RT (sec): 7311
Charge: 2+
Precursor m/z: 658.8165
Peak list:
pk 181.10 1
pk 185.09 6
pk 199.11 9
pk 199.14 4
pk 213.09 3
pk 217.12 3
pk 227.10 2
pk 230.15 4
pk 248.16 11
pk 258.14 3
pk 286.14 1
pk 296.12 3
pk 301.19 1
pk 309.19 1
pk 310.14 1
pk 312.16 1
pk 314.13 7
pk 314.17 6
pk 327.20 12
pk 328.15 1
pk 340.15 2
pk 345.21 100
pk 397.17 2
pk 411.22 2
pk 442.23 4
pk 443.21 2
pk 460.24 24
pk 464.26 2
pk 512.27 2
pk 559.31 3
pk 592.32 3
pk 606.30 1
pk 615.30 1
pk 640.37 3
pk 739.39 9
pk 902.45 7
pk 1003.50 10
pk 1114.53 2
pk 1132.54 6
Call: SPETYFQAAFR - high
Mods: none
Precursor error: -1.0 ppm
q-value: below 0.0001
From protein: Type III restriction system endonuclease, putative (CT1161, Q8KD93)
Position in protein: 554-564
Species: Chlorobaculum tepidum
Residues the ladder does not order: A8-R11
Fragment annotation: 464.26 = y4, 592.32 = y5, 739.39 = y6, 902.45 = y7, 1003.50 = y8, 1132.54 = y9, 615.30 = y10^2, 185.09 = b2, 314.13 = b3, 443.21 = y7-17^2, 1114.53 = y9-18, 606.30 = y10-18^2, 296.12 = b3-18, 397.17 = b4-18, 286.14 = a3, 310.14 = PET-18 internal, 328.15 = PET internal

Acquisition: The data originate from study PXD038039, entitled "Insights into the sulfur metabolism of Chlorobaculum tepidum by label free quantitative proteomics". Sampled organism(s): Chlorobaculum tepidum TLS. Digestion was done with trypsin. Tandem mass spectra were obtained by HCD.